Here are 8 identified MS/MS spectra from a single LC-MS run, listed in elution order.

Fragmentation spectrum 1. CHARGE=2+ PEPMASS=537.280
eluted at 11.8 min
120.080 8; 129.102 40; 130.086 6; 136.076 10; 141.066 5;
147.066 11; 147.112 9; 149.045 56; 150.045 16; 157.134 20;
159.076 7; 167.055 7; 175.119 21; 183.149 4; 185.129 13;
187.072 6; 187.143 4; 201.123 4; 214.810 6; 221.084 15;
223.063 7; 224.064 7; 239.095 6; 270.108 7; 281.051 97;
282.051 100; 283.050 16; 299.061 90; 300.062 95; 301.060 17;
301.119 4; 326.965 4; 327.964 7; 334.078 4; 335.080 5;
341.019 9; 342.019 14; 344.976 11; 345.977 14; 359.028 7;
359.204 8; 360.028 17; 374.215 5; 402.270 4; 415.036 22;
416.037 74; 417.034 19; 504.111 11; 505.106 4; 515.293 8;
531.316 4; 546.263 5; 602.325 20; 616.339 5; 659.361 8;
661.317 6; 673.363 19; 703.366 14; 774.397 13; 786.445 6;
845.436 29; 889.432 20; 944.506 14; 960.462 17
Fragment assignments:
147.112 → y1 +K
402.270 → y4 +AAL
531.316 → y5 +E
703.366 → y7 +GD
774.397 → y8 +A
889.432 → y9 +D
960.462 → y10 +A
185.129 → b2 +IA
129.102 → y1-H2O
130.086 → y1-NH3
157.134 → a2
Assignment: IADAGDEAALK (prob. 90%)
Explained intensity: 14%

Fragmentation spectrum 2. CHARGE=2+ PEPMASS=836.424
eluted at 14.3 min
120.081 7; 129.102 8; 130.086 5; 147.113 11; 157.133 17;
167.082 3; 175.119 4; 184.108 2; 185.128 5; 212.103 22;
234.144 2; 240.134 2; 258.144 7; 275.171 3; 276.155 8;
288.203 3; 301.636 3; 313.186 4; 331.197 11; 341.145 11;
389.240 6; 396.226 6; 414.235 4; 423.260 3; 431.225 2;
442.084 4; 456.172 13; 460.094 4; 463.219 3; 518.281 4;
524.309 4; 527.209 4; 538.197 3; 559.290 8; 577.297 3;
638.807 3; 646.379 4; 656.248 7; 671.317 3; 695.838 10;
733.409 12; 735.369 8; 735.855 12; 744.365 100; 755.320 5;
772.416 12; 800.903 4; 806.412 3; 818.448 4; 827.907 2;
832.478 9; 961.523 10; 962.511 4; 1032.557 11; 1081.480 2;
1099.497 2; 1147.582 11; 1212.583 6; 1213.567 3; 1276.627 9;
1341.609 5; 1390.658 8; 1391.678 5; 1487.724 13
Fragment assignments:
147.113 → y1 +K
276.155 → y2 +E
389.240 → y3 +I
518.281 → y4 +E
646.379 → y5 +K
733.409 → y6 +S
832.478 → y7 +V
961.523 → y8 +E
1032.557 → y9 +A
1147.582 → y10 +D
1276.627 → y11 +E
1390.658 → y12 +N
695.838 → y12 2+
1487.724 → y13 +P
744.365 → y13 2+
800.903 → y14 2+ +L
185.128 → b2 +AL
396.226 → b4 +PN
129.102 → y1-H2O
130.086 → y1-NH3
258.144 → y2-H2O
735.855 → y13-NH3 2+
157.133 → a2
827.907 → p-NH3 2+
184.108 → PN-CO internal
212.103 → PN internal
341.145 → PNE internal
456.172 → PNED internal
527.209 → PNEDA internal
656.248 → PNEDAE internal
Assignment: ALPNEDAEVSKEIEK (prob. 99%)
Explained intensity: 71%

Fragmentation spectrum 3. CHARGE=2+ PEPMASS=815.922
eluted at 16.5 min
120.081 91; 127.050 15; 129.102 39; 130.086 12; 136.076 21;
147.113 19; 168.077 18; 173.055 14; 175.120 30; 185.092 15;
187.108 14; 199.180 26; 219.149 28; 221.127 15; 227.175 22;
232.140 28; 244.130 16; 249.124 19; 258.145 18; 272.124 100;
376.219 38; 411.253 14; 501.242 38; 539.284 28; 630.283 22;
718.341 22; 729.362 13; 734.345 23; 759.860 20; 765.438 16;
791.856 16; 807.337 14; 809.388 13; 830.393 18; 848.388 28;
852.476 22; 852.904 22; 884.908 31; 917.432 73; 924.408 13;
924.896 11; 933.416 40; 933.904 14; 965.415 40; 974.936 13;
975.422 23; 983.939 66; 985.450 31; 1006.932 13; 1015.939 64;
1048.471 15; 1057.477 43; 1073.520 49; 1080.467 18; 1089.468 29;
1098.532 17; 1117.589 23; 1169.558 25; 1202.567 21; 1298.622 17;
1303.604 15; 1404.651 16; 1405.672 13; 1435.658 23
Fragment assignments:
175.120 → y1 +R
232.140 → y2 +G
501.242 → y5 +GPD
630.283 → y6 +E
830.393 → y8 +TV
917.432 → y9 +S
1073.520 → y11 +GV
1202.567 → y12 +E
1303.604 → y13 +T
1404.651 → y14 +T
227.175 → b2 +LL
199.180 → a2
244.130 → GVS internal
Assignment: LLTTEGVSTVEGPDGR (prob. 99%)
Explained intensity: 22%

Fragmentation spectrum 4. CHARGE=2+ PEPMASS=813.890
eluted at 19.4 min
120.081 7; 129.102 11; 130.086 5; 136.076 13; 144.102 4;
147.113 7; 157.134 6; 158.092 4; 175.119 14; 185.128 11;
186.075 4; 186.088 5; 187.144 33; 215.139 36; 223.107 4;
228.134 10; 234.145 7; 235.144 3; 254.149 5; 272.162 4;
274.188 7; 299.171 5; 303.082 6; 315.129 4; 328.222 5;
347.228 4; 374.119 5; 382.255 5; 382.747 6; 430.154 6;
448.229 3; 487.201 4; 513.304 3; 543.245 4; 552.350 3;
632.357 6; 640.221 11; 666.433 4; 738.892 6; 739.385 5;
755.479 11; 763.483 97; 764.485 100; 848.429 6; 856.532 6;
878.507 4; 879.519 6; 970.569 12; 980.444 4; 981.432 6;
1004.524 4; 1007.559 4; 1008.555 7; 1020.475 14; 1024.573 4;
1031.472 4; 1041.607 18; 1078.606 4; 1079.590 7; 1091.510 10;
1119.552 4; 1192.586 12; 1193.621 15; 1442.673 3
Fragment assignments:
175.119 → y1 +R
448.229 → y3 +WS
632.357 → y5 +LA
848.429 → y7 +TD
1020.475 → y9 +GD
1091.510 → y10 +A
1442.673 → y13 +SYT
185.128 → b2 +LA
272.162 → b3 +S
158.092 → y1-NH3
254.149 → b3-H2O
157.134 → a2
136.076 → immonium Y
Assignment: LASYTAGDTDLAWSR (prob. 90%)
Explained intensity: 15%

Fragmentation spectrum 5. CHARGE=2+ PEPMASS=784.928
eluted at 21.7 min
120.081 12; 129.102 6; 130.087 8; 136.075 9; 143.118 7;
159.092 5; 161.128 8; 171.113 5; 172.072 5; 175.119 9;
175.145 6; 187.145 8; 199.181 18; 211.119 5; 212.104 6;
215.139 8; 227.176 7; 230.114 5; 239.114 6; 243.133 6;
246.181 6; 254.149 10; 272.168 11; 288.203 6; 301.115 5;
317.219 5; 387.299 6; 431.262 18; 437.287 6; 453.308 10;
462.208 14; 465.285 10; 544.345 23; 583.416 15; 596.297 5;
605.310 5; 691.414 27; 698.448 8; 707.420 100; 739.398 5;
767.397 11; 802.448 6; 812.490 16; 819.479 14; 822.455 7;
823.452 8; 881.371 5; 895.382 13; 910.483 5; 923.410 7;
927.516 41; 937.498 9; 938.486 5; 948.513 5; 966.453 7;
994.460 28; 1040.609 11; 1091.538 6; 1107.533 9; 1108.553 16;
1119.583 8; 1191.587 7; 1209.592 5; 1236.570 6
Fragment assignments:
175.119 → y1 +R
272.168 → y2 +P
707.420 → y6
822.455 → y7 +D
171.113 → b2 +GL
254.149 → b3-H2O
143.118 → a2
120.081 → immonium F
Assignment: GLTFTQVDPPQLPR (prob. 90%)
Explained intensity: 23%

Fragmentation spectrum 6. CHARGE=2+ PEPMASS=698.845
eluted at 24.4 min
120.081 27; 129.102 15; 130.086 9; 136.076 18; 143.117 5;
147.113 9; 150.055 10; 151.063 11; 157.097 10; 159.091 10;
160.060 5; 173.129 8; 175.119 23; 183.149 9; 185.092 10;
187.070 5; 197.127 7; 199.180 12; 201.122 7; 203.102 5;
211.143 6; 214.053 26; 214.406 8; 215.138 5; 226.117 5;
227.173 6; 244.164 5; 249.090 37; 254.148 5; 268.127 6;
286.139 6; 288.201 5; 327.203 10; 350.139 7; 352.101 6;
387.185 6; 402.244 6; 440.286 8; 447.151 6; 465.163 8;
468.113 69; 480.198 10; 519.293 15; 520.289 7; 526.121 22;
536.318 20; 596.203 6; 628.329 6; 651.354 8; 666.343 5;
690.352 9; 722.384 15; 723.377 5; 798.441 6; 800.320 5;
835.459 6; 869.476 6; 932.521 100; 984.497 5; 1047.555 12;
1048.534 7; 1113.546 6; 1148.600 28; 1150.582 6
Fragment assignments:
175.119 → y1 +R
536.318 → y4 +FLT
651.354 → y5 +D
722.384 → y6 +A
835.459 → y7 +I
932.521 → y8 +P
1047.555 → y9 +D
1148.600 → y10 +T
249.090 → b2 +TM[Oxidation]
350.139 → b3 +T
465.163 → b4 +D
519.293 → y4-NH3
185.092 → b2-CH4SO
286.139 → b3-CH4SO
447.151 → b4-H2O
183.149 → PI-CO internal
187.070 → AD internal
197.127 → LT-H2O internal
211.143 → PI internal
215.138 → LT internal
120.081 → immonium F
Assignment: TM[Oxidation]TDPIADFLTR (prob. 99%)
Explained intensity: 47%

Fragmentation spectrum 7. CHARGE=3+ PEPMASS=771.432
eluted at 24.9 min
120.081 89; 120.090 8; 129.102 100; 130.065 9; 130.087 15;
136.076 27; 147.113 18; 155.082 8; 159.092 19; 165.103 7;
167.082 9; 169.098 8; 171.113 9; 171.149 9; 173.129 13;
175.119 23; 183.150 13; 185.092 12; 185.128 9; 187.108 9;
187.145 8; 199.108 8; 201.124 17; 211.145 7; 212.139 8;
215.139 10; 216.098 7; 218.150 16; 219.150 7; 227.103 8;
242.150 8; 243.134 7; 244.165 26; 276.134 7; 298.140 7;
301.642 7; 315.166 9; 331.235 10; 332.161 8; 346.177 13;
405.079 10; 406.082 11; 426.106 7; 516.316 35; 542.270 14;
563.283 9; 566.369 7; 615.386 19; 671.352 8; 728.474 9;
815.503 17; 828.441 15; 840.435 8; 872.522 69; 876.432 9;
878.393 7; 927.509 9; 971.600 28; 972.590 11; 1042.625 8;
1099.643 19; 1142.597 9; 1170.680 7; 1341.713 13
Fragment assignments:
147.113 → y1 +K
218.150 → y2 +A
331.235 → y3 +I
516.316 → y5 +GQ
615.386 → y6 +V
728.474 → y7 +L
815.503 → y8 +S
872.522 → y9 +G
971.600 → y10 +V
1042.625 → y11 +A
1099.643 → y12 +G
1170.680 → y13 +A
828.441 → b8
927.509 → b9 +V
1142.597 → b12 +SGA
1341.713 → b15 +AGA
671.352 → b15 2+
129.102 → y1-H2O
130.087 → y1-NH3
201.124 → y2-NH3
199.108 → b4-NH3 2+
563.283 → b12-NH3 2+
216.098 → SGA internal
315.166 → VSGA internal
Assignment: LKDGDTVVVSGAAGAVGSLVGQIAK (prob. 99%)
Explained intensity: 49%

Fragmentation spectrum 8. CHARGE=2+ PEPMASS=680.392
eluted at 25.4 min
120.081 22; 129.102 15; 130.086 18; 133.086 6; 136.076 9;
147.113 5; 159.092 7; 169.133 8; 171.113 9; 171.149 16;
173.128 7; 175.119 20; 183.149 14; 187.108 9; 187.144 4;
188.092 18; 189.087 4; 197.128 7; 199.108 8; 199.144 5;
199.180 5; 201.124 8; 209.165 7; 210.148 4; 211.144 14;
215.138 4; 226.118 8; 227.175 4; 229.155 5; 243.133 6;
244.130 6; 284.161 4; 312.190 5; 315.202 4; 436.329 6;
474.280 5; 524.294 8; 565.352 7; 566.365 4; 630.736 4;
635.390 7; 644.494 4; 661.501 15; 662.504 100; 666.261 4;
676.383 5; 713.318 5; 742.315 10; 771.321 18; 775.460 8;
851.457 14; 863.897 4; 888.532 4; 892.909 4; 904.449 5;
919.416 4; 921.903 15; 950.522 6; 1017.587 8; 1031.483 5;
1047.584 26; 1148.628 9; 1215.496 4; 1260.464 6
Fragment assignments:
147.113 → y1 +K
676.383 → y6
775.460 → y7 +V
888.532 → y8 +I
1017.587 → y9 +E
187.108 → b2 +VS
244.130 → b3 +G
129.102 → y1-H2O
130.086 → y1-NH3
226.118 → b3-H2O
Assignment: VSGVEIVLESVTK (prob. 90%)
Explained intensity: 14%

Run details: Protease for the digest: trypsin. The mass spectrometer used was Q Exactive HF, with HCD as the fragmentation method.